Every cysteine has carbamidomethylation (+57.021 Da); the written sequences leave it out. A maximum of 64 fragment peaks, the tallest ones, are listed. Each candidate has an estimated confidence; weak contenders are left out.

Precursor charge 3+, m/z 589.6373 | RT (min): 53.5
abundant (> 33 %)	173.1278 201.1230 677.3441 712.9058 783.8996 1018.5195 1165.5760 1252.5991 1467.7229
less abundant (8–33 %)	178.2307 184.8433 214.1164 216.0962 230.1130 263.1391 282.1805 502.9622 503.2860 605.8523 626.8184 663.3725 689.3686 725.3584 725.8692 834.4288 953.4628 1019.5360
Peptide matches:
- VTVNTSFTDLHEYLK | 99%
Modified residues: none
Molecular formula: C80H123N19O26
Monoisotopic mass: 1765.8887 Da
Mass error: +0.8 ppm
Explained intensity: 63%
Cleavages seen: 8 of 14
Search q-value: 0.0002
Precursor neutral mass: 1765.890 Da
Assignments:
173.13	a2
201.12	b2
282.18	b3-H2O
626.82	y10 2+
677.34	y11 2+
689.37	y5
725.36	y12-H2O 2+
783.90	y13 2+
834.43	y14 2+
1018.52	y8
1165.58	y9
1252.60	y10
1467.72	y12

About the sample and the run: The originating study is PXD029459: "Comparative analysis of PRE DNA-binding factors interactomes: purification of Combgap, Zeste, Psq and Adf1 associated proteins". Origin (species): Drosophila melanogaster. Experimental condition: strain: S2 cells; material: nuclear extract; extract: immunoprecipitation eluate. Proteins were cut into peptides with trypsin. MS used: Orbitrap Fusion Lumos.